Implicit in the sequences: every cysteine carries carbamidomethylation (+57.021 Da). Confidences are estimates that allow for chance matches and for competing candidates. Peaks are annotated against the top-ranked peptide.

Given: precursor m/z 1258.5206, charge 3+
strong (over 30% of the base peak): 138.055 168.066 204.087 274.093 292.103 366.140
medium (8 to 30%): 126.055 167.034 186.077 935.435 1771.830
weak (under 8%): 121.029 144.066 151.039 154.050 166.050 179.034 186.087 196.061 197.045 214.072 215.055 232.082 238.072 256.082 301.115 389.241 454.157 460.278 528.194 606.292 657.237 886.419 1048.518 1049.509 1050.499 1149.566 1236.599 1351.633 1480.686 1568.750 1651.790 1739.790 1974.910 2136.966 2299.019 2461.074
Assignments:
| m/z | ion |
|---|---|
| 606.292 | y5+ |
| 935.435 | y8+ +PTM |
| 1048.518 | y9+ +L |
| 1149.566 | y10+ +T |
| 1236.599 | y11+ +S |
| 1480.686 | y13-NH3+ |
| 138.055 | oxonium HexNAc fragment |
| 144.066 | oxonium HexNAc fragment |
| 168.066 | oxonium HexNAc-2H2O |
| 186.077 | oxonium HexNAc-H2O |
| 204.087 | oxonium HexNAc |
| 274.093 | oxonium NeuAc-H2O |
| 292.103 | oxonium NeuAc |
| 366.140 | oxonium HexHexNAc |
| 528.194 | oxonium Hex2HexNAc |
| 657.237 | oxonium HexHexNAcNeuAc |
| 886.419 | Y1++ |
| 1568.750 | Y0+ |
| 1771.830 | Y1+ |
| 1974.910 | Y2+ |
| 2136.966 | Y3+ |
| 2299.019 | Y4+ |
| 2461.074 | Y5+ |
Rank 1: AFNSTLPTMAQMEK with an N-glycan of about 2205 Da, composition not settled
ID confidence: 90%

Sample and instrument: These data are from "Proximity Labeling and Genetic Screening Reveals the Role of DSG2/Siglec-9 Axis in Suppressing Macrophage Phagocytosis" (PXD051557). The biological material was derived from Homo sapiens. The sample: strain: A375 melanoma cell line; material: cells; extract: streptavidin enrichment of biotinylated proteins. For digestion, trypsin was used. Peptides were fragmented with HCD and the spectra were recorded on Q Exactive.